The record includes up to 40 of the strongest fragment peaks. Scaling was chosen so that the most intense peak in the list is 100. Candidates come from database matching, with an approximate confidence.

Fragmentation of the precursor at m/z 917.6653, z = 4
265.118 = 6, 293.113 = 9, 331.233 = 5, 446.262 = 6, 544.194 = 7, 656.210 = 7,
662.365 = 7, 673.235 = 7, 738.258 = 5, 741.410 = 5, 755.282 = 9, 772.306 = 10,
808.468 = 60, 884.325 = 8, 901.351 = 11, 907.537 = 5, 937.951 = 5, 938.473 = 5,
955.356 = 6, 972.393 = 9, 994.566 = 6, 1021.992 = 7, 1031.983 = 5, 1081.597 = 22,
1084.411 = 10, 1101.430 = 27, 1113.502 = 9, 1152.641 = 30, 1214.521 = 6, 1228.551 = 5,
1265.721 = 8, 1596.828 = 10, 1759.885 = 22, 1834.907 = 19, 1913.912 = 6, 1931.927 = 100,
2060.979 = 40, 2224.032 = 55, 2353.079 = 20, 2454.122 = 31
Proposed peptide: ANDNEEVEAEITEYEGDYDTDIASSVPHKDALK
P(correct): 99%
Close rivals: -
Modified residues: none
Precursor mass error: -0.3 ppm
Backbone bonds with an ion: 23 of 32
Protein: SH3 domain-containing protein (SMACR_07376, A0A8S8ZRZ9)
Position in protein: 746-778
Protein's organism: Sordaria macrospora
Measured neutral mass: 3666.632 Da
Annotation:
- int EY-CO, 265.118
- int EY, 293.113
- y3, 331.233
- y4, 446.262
- b5, 544.194
- b6-NH3, 656.210
- int PHKDAL, 662.365
- b6, 673.235
- y14++, 741.410
- b7-NH3, 755.282
- b7, 772.306
- y7, 808.468
- b8-NH3, 884.325
- b8, 901.351
- y8, 907.537
- y17++, 937.951
- b9-NH3, 955.356
- b9, 972.393
- y9, 994.566
- y19-H2O++, 1021.992
- y10, 1081.597
- b10-NH3, 1084.411
- b10, 1101.430
- y11, 1152.641
- b11, 1214.521
- y12, 1265.721
- y15, 1596.828
- y16, 1759.885
- y18-H2O, 1913.912
- y18, 1931.927
- y19, 2060.979
- y20, 2224.032
- y21, 2353.079
- y22, 2454.122

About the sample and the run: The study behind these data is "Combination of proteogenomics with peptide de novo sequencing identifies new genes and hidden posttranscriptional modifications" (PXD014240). Species: Sordaria macrospora. Conditions of this sample: strain: R19027 (wild type); genotype: wild type; genome: PRJNA391581; material: mycelium; time: 7 days; medium: BMM liquid medium; method: trypsin digestion, pH 8. The proteins were cleaved with trypsin.